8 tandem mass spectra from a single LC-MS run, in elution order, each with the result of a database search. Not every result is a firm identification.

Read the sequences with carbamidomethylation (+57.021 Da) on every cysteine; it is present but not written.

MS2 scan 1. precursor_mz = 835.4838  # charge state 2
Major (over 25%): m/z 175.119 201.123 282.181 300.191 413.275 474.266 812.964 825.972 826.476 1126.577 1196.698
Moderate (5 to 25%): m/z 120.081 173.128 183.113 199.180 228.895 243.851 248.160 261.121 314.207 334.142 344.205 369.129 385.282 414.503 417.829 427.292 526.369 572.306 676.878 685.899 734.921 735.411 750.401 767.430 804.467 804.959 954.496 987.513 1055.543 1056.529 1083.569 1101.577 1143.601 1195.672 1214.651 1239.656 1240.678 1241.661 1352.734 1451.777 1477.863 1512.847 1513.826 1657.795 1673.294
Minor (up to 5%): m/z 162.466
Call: VTVLIATGFHRPTTR isolated at M+1
Confidence: secure, 99%
Other possibilities: n/a
Matched intensity: 64%
Bonds covered: 7 of 14
Measured neutral mass: 1668.953 Da (M+1 peak)
Fragment matches: 175.119 y1 +R; 474.266 y4 +PTT; 767.430 y6 +HR; 1143.601 y10; 572.306 y10^2; 734.921 y13^2 +VLI; 201.123 b2 +VT; 300.191 b3 +V; 413.275 b4 +L; 750.401 y6-NH3; 954.496 y8-NH3; 1055.543 y9-NH3; 1126.577 y10-NH3; 1239.656 y11-NH3; 1352.734 y12-NH3; 676.878 y12-NH3^2; 183.113 b2-H2O; 282.181 b3-H2O; 173.128 a2; 385.282 a4; 825.972 p-H2O^2; 826.476 p-NH3^2; 314.207 TVL internal; 427.292 TVLI internal; 120.081 imm. F

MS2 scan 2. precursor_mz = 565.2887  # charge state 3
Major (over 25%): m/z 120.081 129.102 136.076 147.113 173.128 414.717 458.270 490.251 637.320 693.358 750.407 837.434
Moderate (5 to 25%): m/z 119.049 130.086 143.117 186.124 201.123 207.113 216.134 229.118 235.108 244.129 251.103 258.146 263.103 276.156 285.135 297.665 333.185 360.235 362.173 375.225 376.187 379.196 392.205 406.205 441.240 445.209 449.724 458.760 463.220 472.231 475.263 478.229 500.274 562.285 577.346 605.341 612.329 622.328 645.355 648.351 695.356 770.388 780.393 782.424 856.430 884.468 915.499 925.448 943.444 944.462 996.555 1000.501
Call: SKKDYAYSIFDVEK isolated at M+1
Confidence: secure, 99%
Other possibilities: n/a
Matched intensity: 70%
Bonds covered: 10 of 13
Measured neutral mass: 1692.844 Da (M+1 peak)
Fragment matches: 147.113 y1 +K; 276.156 y2 +E; 375.225 y3 +V; 490.251 y4 +D; 637.320 y5 +F; 750.407 y6 +I; 837.434 y7 +S; 1000.501 y8 +Y; 216.134 b2 +SK; 622.328 b5 +KDY; 693.358 b6 +A; 856.430 b7 +Y; 943.444 b8 +S; 472.231 b8^2; 129.102 y1-H2O; 130.086 y1-NH3; 258.146 y2-H2O; 925.448 b8-H2O; 463.220 b8-H2O^2; 173.128 SI-CO internal; 201.123 SI internal; 207.113 YA-CO internal; 229.118 VE internal; 235.108 YA internal; 244.129 KD internal; 251.103 YS internal; 263.103 FD internal; 362.173 FDV internal; 376.187 IFD internal; 478.229 KDYA internal; 120.081 imm. F; 136.076 imm. Y

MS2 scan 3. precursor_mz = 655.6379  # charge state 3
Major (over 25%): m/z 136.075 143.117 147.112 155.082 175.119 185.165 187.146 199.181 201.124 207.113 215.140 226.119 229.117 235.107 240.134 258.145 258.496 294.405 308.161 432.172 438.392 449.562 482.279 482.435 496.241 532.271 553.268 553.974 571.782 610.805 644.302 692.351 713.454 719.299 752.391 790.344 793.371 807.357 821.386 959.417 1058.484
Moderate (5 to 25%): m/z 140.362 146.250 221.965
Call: GDKDIDYVVENYGYGEK isolated at M+1
Confidence: probable, 90%
Other possibilities: n/a
Matched intensity: 27%
Bonds covered: 6 of 16
Measured neutral mass: 1963.892 Da (M+1 peak)
Fragment matches: 147.112 y1 +K; 496.241 y4 +YGE; 553.268 y5 +G; 959.417 y8 +ENY; 1058.484 y9 +V; 807.357 b7; 258.145 y2-H2O; 136.075 imm. Y

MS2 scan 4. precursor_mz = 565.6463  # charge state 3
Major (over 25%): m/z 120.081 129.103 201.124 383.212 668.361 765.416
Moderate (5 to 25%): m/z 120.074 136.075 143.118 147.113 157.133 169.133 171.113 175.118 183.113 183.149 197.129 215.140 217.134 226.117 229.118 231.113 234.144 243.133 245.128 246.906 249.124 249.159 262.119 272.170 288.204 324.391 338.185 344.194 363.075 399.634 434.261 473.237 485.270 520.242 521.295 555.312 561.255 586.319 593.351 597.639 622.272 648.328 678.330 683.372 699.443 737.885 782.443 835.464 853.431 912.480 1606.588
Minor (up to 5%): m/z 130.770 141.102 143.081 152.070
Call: LNKETPVFPFSSLSK isolated at M+1
Confidence: secure, 99%
Other possibilities: n/a
Matched intensity: 59%
Bonds covered: 10 of 14
Measured neutral mass: 1693.917 Da (M+1 peak)
Fragment matches: 147.113 y1 +K; 234.144 y2 +S; 434.261 y4 +SL; 521.295 y5 +S; 668.361 y6 +F; 765.416 y7 +P; 383.212 y7^2; 912.480 y8 +F; 485.270 b4; 586.319 b5 +T; 683.372 b6 +P; 782.443 b7 +V; 129.103 y1-H2O; 169.133 PV-CO internal; 183.113 SL-H2O internal; 197.129 PV internal; 201.124 SL internal; 217.134 FP-CO internal; 245.128 FP internal; 473.237 NKET internal; 120.081 imm. F

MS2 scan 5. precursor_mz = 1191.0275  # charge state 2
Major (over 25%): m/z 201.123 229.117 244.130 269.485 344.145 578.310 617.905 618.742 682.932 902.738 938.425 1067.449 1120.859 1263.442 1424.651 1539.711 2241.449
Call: DIDFSTYDKEVEMNDAFGAGR isolated at M+1
Confidence: probable, 90%
Other possibilities: n/a
Matched intensity: 37%
Bonds covered: 5 of 20
Measured neutral mass: 2380.040 Da (M+1 peak)
Fragment matches: 578.310 y6; 938.425 y9 +MND; 1067.449 y10 +E; 229.117 b2 +DI; 344.145 b3 +D; 201.123 a2

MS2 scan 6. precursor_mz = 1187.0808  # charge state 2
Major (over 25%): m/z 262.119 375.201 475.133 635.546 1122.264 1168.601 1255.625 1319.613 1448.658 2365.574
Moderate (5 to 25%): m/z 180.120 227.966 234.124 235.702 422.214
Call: NFLSSDYLISPSEFM[+15.9949]TTIYK isolated at M+1
Confidence: uncertain, 55%
Other possibilities: n/a
Measured neutral mass: 2372.147 Da (M+1 peak)
Fragment matches: 1319.613 y11; 262.119 b2 +NF; 375.201 b3 +L; 1255.625 y11-CH4SO; 234.124 a2

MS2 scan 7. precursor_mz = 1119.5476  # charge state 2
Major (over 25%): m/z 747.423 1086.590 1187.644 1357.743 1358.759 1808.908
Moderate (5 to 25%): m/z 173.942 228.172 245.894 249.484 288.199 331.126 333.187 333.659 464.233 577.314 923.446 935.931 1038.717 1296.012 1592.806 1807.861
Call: GGESVDTSM[+15.9949]GLTPLEGLIMGTR isolated at M+1
Confidence: probable, 90%
Other possibilities: n/a
Matched intensity: 57%
Bonds covered: 9 of 21
Measured neutral mass: 2237.081 Da (M+1 peak)
Fragment matches: 333.187 y3 +GTR; 464.233 y4 +M; 577.314 y5 +I; 747.423 y7 +GL; 1086.590 y10 +PLE; 1187.644 y11 +T; 1357.743 y13 +GL; 1807.861 y17; 331.126 b4

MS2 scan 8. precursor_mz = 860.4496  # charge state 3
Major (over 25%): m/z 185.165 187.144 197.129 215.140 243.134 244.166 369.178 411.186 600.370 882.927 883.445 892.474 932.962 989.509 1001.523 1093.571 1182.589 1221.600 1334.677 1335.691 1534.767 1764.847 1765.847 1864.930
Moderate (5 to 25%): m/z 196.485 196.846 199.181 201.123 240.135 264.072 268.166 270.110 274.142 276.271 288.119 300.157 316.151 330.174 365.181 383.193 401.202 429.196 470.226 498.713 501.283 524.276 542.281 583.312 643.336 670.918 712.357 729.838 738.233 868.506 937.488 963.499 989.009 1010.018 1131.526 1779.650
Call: LTADTVLVTEAEIEEAYEKVEPK isolated at M+2
Confidence: secure, 99%
Other possibilities: n/a
Matched intensity: 51%
Bonds covered: 11 of 22
Measured neutral mass: 2578.327 Da (M+2 peak)
Fragment matches: 244.166 y2 +PK; 600.370 y5 +KVE; 892.474 y7 +YE; 963.499 y8 +A; 1221.600 y10 +EE; 1334.677 y11 +I; 1534.767 y13 +AE; 1764.847 y15 +TE; 882.927 y15^2; 989.009 y17^2 +LV; 215.140 b2 +LT; 401.202 b4 +AD; 197.129 b2-H2O; 268.166 b3-H2O; 383.193 b4-H2O; 583.312 b6-H2O; 187.144 a2; 270.110 TAD-H2O internal; 288.119 TAD internal; 316.151 DTV internal; 989.509 y17^2 M+1; 1335.691 y11 M+1; 1765.847 y15 M+1

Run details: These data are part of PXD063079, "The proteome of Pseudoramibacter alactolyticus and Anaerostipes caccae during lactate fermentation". The study's record names Anaerostipes caccae and Pseudoramibacter alactolyticus. Sample conditions: material: cells; time: mid-exponential phase. Proteins were cut into peptides with trypsin. Mass spectrometer Q Exactive, fragmentation HCD.